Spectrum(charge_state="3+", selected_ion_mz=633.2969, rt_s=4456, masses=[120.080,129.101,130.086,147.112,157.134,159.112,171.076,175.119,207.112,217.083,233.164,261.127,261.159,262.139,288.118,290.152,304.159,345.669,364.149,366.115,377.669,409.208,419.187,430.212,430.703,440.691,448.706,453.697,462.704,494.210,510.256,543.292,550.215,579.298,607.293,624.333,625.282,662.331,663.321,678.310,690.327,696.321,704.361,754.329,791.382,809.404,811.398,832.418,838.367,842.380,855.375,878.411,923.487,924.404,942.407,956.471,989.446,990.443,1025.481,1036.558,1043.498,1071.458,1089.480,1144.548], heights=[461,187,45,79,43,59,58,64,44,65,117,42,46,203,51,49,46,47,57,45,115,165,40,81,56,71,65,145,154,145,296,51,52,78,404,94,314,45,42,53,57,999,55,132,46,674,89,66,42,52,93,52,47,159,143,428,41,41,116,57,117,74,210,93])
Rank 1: KSM(ox)MIM(ox)TSFIADTFDK
Assignment confidence: possible, 60%
Lower-ranked matches: KSMM(ox)IM(ox)TSFIADTFDK (possible, 40%)
The fragments leave the site open.
Precursor neutral mass: 1896.869 Da
Fragment annotation, assuming the first: immonium F 120.08, y1-H2O+ 129.10, y1-NH3+ 130.09, y1+ 147.11, int DT 217.08, int FI-CO 233.16, int IM(ox) 261.13, int FI 261.16, y2+ 262.14, int ADT 288.12, int DTF 364.15, int SM(ox)M 366.12, b6++ 377.67, y3+ 409.21, b7-H2O++ 419.19, b4-CH4SO+ 430.21, b8-H2O++ 462.70, b4+ 494.21, y4+ 510.26, b5-CH4SO+ 543.29, a5+ 579.30, b5+ 607.29, y5+ 625.28, y6-H2O+ 678.31, b6-CH4SO+ 690.33, y6+ 696.32, b6+ 754.33, b7-CH4SO+ 791.38, y7+ 809.40, b7+ 855.38, b8-CH4SO+ 878.41, b8-H2O+ 924.40, b8+ 942.41, y8+ 956.47, b9-CH4SO+ 1025.48, y9+ 1043.50, b9-H2O+ 1071.46, b9+ 1089.48, y10+ 1144.55

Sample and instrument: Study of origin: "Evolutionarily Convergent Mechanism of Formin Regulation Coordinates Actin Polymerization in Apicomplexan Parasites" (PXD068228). Biological source: Toxoplasma gondii ME49. Sample details: strain: ME49; extract: in-gel tryptic digest. Proteolysis was carried out with trypsin. Source instrument: Orbitrap Eclipse.